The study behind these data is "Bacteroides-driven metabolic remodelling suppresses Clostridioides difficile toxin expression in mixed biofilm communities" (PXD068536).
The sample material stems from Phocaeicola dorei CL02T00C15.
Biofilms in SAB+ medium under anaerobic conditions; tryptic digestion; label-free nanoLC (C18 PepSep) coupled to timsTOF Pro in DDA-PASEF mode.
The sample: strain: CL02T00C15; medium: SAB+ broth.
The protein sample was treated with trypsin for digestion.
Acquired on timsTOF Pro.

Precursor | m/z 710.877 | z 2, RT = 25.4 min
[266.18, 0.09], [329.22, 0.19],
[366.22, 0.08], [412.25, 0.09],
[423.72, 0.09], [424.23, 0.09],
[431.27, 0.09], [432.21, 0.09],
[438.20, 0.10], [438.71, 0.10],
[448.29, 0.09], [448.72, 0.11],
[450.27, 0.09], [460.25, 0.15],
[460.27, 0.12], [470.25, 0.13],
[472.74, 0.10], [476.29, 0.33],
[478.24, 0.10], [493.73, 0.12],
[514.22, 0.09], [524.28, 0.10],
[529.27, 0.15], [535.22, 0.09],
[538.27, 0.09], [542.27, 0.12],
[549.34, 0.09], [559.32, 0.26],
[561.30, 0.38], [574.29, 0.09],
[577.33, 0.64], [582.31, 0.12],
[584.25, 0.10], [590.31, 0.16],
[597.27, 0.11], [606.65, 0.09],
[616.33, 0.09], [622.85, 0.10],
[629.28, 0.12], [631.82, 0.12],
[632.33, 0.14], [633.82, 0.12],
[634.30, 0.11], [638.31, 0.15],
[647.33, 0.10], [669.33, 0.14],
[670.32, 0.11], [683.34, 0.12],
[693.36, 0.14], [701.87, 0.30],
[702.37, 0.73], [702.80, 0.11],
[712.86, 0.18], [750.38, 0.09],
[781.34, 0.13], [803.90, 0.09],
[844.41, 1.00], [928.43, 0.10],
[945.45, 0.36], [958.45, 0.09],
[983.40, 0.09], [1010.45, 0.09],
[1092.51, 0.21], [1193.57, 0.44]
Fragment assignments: 460.25 = y(4), 561.30 = y(5) +T, 632.33 = y(6) +A, 844.41 = y(8) +PD, 945.45 = y(9) +T, 1193.57 = y(11) +TF, 329.22 = b(3) +KVT, 476.29 = b(4) +F, 577.33 = b(5) +T, 538.27 = b(10)²⁺, 928.43 = y(9)-NH3, 638.31 = y(12)-NH3²⁺, 559.32 = b(5)-H2O, 472.74 = b(9)-NH3²⁺, 529.27 = b(10)-H2O²⁺, 549.34 = a(5), 701.87 = prec-H2O²⁺
Peptide candidates:
  KVTFTPDATNAQK (prob. 99%)
Calculated mass: 1419.7358 Da; Cleavages seen: 8 of 12; Residues the ladder does not order: K1-V2, P6-D7, A11-K13